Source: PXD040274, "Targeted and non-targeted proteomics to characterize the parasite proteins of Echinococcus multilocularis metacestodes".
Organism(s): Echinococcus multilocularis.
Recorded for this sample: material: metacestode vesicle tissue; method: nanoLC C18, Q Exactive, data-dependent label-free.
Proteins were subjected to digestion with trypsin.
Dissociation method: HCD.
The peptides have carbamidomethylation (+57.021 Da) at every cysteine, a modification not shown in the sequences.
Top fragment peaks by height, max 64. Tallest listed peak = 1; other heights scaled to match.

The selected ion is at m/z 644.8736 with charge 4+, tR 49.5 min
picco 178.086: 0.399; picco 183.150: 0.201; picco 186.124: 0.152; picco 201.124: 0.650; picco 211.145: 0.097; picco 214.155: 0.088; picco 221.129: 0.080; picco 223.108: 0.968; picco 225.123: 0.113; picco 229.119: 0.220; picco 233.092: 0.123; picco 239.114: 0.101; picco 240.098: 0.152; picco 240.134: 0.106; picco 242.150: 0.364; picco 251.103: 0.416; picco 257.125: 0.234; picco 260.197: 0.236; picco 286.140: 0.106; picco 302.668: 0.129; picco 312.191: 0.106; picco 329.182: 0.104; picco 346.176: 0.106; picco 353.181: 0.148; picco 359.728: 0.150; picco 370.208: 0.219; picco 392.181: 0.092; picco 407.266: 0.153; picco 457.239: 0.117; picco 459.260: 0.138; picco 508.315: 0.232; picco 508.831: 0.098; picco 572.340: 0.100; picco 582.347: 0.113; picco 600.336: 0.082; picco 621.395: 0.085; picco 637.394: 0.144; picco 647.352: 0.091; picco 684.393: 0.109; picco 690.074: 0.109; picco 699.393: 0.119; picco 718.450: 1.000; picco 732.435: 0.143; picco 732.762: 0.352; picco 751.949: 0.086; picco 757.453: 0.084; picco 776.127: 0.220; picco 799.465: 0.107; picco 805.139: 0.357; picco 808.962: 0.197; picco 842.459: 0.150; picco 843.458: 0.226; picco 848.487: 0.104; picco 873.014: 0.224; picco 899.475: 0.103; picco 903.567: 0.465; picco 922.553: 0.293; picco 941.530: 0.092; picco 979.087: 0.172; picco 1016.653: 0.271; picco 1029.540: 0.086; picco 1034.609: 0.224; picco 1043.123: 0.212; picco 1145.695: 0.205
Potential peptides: {"YSLQQIVKDVEKELGKPITFLK": "confident, 99%"}
Formula: C120H198N28O34
Calculated mass: 2575.4625 Da
Bonds covered: 16 of 21
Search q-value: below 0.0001
Protein match: Phosphoglycerate kinase (EmuJ_001043100, A0A068YDR2)
Residues: 74-95
Order taken from the database: L3-Q4, D9-E11, G15-K16, L21-K22
Fragment assignments:
m/z 183.150: int. PI-CO
m/z 186.124: int. GK
m/z 201.124: int. SL
m/z 211.145: int. PI
m/z 214.155: int. LQ-CO
m/z 223.108: a2
m/z 229.119: int. VE
m/z 233.092: b2-H2O
m/z 242.150: int. LQ
m/z 251.103: b2
m/z 257.125: int. QQ
m/z 260.197: y2
m/z 312.191: int. PIT
m/z 329.182: int. SLQ
m/z 346.176: b3-H2O
m/z 359.728: y6^2+
m/z 370.208: int. LQQ
m/z 407.266: y3
m/z 457.239: int. SLQQ
m/z 459.260: int. PITF
m/z 508.315: y4
m/z 508.831: y9^2+
m/z 582.347: y15^3+
m/z 621.395: y5
m/z 637.394: y11^2+
m/z 718.450: y6
m/z 776.127: y20^3+
m/z 805.139: y21^3+
m/z 808.962: y14^2+
m/z 873.014: y15^2+
m/z 903.567: y8
m/z 922.553: y16^2+
m/z 979.087: y17^2+
m/z 1016.653: y9
m/z 1034.609: y18-NH3^2+
m/z 1043.123: y18^2+
m/z 1145.695: y10